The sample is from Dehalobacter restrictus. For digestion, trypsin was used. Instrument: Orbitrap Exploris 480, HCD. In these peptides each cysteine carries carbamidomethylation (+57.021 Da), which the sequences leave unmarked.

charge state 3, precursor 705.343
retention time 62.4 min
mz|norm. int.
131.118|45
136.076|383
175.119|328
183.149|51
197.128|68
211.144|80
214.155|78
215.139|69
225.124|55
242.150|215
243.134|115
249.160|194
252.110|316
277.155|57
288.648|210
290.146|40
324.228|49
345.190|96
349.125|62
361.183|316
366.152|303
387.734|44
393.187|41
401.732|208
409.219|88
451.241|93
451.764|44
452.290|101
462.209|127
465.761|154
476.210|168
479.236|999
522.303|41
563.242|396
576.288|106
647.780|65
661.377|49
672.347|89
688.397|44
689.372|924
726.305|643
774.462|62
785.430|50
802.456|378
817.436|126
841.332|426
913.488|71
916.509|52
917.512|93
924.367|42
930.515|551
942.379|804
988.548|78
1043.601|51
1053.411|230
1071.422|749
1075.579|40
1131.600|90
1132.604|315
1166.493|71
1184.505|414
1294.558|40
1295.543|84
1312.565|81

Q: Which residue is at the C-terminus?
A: Arginine [R].

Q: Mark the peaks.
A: y1 = 175.119; y2 = 290.146; y3 = 361.183; y4 = 476.210; y5 = 563.242; y6 = 726.305; y7 = 841.332; y8 = 942.379; y9 = 1071.422; y10 = 1184.505; y11 = 1312.565; b2 = 252.110; b3 = 366.152; b4 = 479.236; b5 = 576.288; b5^2 = 288.648; b6 = 689.372; b6^2 = 345.190; b7 = 802.456; b7^2 = 401.732; b8 = 930.515; b8^2 = 465.761; b9 = 1043.601; b9^2 = 522.303; y8-18 = 924.367; y9-18 = 1053.411; y10-18 = 1166.493; y11-18 = 1294.558; y11-17 = 1295.543; y11-18^2 = 647.780; b3-17 = 349.125; b4-17 = 462.209; b6-17 = 672.347; b7-17 = 785.430; b8-17 = 913.488; a4 = 451.241; a6 = 661.377; a7 = 774.462; internal-IP-28 = 183.149; internal-IP = 211.144; internal-LQ-28 = 214.155; internal-IE-28 = 215.139; internal-IE-18 = 225.124; internal-LQ = 242.150; internal-IE = 243.134; internal-IPL = 324.228; internal-PLLQ = 452.290; Y immonium = 136.076

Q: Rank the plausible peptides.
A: NHNIPLLQIETDYSDADR
Estimated confidence: 99%
Further peaks fit a co-eluting peptide: YLGSAVETIEGLR/2 at m/z 704.38, with b2 = 277.155; y6 = 688.397; y7 = 817.436; y8 = 916.509; y11 = 1131.600